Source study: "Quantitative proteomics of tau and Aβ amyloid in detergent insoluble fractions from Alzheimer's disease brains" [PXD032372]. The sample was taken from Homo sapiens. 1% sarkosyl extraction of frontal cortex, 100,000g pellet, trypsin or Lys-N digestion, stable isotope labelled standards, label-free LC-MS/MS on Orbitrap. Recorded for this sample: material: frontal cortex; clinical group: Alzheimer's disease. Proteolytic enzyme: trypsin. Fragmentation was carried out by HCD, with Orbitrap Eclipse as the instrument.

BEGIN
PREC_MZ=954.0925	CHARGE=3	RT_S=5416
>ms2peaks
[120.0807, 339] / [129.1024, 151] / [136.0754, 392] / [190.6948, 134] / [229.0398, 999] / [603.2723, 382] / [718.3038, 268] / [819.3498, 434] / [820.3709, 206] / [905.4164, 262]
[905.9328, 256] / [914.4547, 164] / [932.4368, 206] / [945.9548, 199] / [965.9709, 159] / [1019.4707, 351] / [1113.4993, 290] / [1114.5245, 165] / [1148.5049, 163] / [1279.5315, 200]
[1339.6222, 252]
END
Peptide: KTSLYFDEEPELEMESLTDSPEDR
Estimated probability: 0.90
Calculated mass: 2859.2644 Da
Share of listed intensity explained: 55%
Cleavages seen: 9 of 23
Taxon: Homo sapiens
Residues the ladder does not order: K1-E9, P10-E11, L12-E13, S20-R24
Peak identities: immonium F = 120.0807, immonium Y = 136.0754, y(5) = 603.2723, y(6) = 718.3038, y(7) = 819.3498, y(8) = 932.4368, y(9) = 1019.4707, b(9) = 1113.4993, y(10) = 1148.5049, y(11) = 1279.5315, b(11) = 1339.6222